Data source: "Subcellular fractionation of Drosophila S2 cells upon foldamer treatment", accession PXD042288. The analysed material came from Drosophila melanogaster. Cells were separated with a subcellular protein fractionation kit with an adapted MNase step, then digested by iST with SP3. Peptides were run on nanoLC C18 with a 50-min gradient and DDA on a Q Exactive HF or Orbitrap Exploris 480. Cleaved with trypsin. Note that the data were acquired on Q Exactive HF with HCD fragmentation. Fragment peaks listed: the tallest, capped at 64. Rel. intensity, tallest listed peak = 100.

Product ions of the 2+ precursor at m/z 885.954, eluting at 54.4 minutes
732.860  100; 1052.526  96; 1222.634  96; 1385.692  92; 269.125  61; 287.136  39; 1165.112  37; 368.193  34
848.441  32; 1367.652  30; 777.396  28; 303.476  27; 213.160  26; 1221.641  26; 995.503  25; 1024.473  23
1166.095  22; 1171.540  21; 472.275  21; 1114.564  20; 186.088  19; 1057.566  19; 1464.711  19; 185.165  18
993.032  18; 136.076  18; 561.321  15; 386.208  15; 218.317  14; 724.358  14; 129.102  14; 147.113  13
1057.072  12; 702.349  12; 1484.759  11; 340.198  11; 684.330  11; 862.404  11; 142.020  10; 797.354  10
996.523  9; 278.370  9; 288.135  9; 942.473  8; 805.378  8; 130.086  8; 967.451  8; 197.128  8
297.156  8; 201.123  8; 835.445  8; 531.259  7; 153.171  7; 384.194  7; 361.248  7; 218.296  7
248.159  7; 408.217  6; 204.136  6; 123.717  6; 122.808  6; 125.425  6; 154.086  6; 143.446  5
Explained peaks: 147.113: y1, 248.159: y2, 361.248: y3, 561.321: y5, 777.396: y7, 848.441: y8, 995.503: y9, 1052.526: y10, 1222.634: y12, 1385.692: y13, 1484.759: y14, 186.088: b2, 287.136: b3, 386.208: b4, 129.102: y1-H2O, 130.086: y1-NH3, 472.275: y4-H2O, 269.125: b3-H2O, 368.193: b4-H2O, 531.259: b5-H2O, 702.349: b7-NH3, 201.123: int TV, 136.076: imm Y
Best hit: ANTVYGLGFASEAELTK
Confidence: confident
Mods: none | Monoisotopic mass: 1769.8836 Da | Matched intensity: 52% | Bonds covered: 12 of 16 | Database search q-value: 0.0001